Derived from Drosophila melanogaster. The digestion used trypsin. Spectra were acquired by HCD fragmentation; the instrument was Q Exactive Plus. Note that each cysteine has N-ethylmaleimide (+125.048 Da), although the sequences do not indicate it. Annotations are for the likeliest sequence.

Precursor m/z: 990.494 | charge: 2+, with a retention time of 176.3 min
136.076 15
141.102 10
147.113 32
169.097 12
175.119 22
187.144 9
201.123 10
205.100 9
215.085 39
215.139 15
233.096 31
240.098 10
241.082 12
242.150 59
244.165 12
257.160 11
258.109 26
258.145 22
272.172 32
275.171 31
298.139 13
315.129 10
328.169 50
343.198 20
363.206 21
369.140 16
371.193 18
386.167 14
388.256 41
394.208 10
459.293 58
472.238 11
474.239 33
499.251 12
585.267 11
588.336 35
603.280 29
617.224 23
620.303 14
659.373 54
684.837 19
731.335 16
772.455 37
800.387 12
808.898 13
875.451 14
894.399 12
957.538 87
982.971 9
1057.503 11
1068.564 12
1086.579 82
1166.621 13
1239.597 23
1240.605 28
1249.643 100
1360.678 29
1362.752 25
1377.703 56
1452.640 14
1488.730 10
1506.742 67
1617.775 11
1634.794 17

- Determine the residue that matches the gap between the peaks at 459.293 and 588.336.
  They sit 129.043 apart, and that matches glutamate (E) (residue mass 129.043).

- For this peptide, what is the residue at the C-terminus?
  K, lysine.

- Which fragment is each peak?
  y1 147.11
y2 275.17
y3 388.26
y4 459.29
y5 588.34
y6 659.37
y7 772.46
y9 957.54
y10 1086.58
y11 1249.64
y12 1377.70
y13 1506.74
y14 1634.79
b2 233.10
b4 474.24
b5 603.28
b6 731.34
b7 894.40
y2-H2O 257.16
y2-NH3 258.15
y10-H2O 1068.56
y12-NH3 1360.68
y13-H2O 1488.73
y14-NH3 1617.78
y14-H2O(2+) 808.90
b2-H2O 215.09
b3-H2O 328.17
b5-H2O 585.27
a2 205.10
int TL-CO 187.14
int TL 215.14
int QE-H2O 240.10
int LQ 242.15
int QE 258.11
int EGQ 315.13
int TLQ 343.20
int LQE 371.19
int QEQ 386.17
int TLQE 472.24
int LQEQ 499.25
Imm-Y 136.08

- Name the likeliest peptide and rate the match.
  MTLQEQYEGQLAEALQK
How sure: 0.99

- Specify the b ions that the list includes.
  b2, b4, b5, b6 and b7.